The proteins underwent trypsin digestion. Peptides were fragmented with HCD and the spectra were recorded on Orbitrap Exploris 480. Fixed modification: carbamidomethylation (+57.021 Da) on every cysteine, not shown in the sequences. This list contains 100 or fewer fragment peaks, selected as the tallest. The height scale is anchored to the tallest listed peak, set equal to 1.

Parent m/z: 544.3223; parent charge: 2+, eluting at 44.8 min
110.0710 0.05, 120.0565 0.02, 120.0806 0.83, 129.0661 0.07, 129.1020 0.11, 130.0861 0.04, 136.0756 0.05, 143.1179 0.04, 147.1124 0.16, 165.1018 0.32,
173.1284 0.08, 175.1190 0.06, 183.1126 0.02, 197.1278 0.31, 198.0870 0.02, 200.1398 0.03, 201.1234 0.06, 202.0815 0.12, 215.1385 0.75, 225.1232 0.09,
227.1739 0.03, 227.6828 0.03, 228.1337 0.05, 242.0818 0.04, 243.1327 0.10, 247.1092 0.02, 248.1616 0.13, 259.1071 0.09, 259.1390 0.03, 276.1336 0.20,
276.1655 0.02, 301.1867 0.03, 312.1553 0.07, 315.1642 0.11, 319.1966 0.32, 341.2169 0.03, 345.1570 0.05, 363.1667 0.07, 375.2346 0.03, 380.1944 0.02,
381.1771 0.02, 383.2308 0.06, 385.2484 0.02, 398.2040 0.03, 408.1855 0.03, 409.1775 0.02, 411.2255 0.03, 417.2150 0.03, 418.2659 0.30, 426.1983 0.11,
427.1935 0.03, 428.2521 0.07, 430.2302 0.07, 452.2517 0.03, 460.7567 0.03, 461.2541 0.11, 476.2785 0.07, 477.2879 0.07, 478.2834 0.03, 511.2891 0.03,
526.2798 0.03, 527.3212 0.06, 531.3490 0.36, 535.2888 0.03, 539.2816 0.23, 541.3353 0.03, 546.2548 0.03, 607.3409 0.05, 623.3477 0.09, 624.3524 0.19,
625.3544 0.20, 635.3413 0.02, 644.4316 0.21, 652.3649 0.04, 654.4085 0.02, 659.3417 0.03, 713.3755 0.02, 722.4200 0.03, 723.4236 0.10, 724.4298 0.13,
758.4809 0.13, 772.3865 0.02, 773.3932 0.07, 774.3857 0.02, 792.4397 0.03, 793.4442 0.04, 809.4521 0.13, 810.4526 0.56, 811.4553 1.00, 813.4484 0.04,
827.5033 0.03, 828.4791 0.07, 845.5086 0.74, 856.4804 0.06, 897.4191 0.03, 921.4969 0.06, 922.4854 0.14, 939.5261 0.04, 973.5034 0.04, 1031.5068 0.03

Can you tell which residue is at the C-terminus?
Lysine, symbol K.

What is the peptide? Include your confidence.
  EISNLLVATK - 0.99

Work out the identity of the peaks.
129.1020 is y1-H2O+ | 130.0861 is y1-NH3+ | 147.1124 is y1+ | 215.1385 is a2+ | 225.1232 is b2-H2O+ | 243.1327 is b2+ | 248.1616 is y2+ | 301.1867 is y3-H2O+ | 312.1553 is b3-H2O+ | 315.1642 is internal-ISN | 319.1966 is y3+ | 341.2169 is internal-NLL | 418.2659 is y4+ | 426.1983 is b4-H2O+ | 531.3490 is y5+ | 539.2816 is b5-H2O+ | 644.4316 is y6+ | 652.3649 is b6-H2O+ | 758.4809 is y7+ | 827.5033 is y8-H2O+ | 828.4791 is y8-NH3+ | 845.5086 is y8+
Probable co-eluting peptide: LSLNIDPDAK (2+), giving 201.1234 is b2+ | 428.2521 is b4+ | 430.2302 is y4+ | 541.3353 is b5+ | 772.3865 is y7+